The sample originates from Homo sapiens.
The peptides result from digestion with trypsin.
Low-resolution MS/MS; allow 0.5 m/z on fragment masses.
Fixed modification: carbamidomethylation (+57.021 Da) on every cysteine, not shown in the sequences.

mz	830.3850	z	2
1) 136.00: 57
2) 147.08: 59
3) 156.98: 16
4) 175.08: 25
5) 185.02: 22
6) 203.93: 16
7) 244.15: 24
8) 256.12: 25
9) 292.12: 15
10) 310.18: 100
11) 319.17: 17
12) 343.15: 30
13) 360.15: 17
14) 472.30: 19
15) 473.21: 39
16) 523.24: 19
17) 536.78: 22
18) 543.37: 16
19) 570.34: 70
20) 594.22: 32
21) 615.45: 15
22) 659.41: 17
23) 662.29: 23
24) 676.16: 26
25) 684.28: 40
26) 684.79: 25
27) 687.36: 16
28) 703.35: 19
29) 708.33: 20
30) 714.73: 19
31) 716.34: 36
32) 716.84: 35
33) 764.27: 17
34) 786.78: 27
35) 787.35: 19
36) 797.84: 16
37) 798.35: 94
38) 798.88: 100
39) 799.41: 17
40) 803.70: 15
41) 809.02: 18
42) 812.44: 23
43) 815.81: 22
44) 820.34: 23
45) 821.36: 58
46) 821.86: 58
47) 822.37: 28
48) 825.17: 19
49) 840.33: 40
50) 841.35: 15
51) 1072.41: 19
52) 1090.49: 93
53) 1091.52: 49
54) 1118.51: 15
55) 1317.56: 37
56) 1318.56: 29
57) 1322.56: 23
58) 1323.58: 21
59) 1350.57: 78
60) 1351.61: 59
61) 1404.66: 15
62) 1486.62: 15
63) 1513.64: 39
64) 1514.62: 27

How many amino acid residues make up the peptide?
The peptide has 14 residues.

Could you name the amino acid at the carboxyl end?
Lysine, i.e. K.

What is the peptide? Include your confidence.
SPASPERDYSPYYK (high)

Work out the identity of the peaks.
ion	m/z
imm. Y	136.00
y1	147.08
a2	156.98
b2	185.02
b3	256.12
y2-H2O	292.12
y2	310.18
b4	343.15
y3	473.21
y4	570.34
b11++	594.22
y10++	659.41
b7-NH3	708.33
y13++	786.78
y6	820.34
precursor-H2O++	821.36
b8	840.33
b8 iso1	841.35
b10-H2O	1072.41
b10	1090.49
y8	1091.52
y10	1317.56
y10 iso1	1318.56
a12	1322.56
b12	1350.57
b12 iso1	1351.61
y11	1404.66
b13	1513.64
b13 iso1	1514.62

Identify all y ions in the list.
y1, y2, y3, y4, y6, y8, y10, y11 and y13.